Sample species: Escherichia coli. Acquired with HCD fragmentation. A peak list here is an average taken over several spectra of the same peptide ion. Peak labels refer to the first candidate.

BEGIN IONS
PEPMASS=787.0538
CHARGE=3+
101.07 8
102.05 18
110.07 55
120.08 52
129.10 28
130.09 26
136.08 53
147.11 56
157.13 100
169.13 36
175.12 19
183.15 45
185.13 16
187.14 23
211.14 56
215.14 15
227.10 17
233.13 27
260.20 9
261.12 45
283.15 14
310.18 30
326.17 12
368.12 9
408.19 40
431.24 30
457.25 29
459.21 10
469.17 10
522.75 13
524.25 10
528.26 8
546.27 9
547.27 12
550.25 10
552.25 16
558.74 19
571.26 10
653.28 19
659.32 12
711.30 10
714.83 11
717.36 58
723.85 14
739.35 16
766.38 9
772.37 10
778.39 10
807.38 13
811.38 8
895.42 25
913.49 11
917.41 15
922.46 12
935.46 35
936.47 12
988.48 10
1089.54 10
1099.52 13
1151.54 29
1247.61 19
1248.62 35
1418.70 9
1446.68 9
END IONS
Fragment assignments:
147.11  y1
310.18  y2
457.25  y3
717.36  y5
913.49  y7
185.13  b2
552.25  b5
653.28  b6
766.38  b7
917.41  b8
459.21  b8(2+)
659.32  b12(2+)
1446.68  b13
723.85  b13(2+)
772.37  b14(2+)
129.10  y1-H2O
130.09  y1-NH3
1099.52  b10-H2O
550.25  b10-H2O(2+)
714.83  b13-H2O(2+)
157.13  a2
524.25  a5
1418.70  a13
187.14  internal TL-CO
215.14  internal TL
227.10  internal EP
233.13  internal PY-CO
261.12  internal PY
326.17  internal EPV
368.12  internal DDH
408.19  internal PYF
469.17  internal DDHT
571.26  internal PYFY
102.05  imm(E)
110.07  imm(H)
120.08  imm(F)
136.08  imm(Y)
Likeliest peptide: AIDDHTLEVTLSEPVPYFYK plus a sodium ion in place of a proton (+21.982 Da), site not determined
Probability: 99%
Protein match: Periplasmic oligopeptide-binding protein OppA (oppA, P23843); Residues: 164-183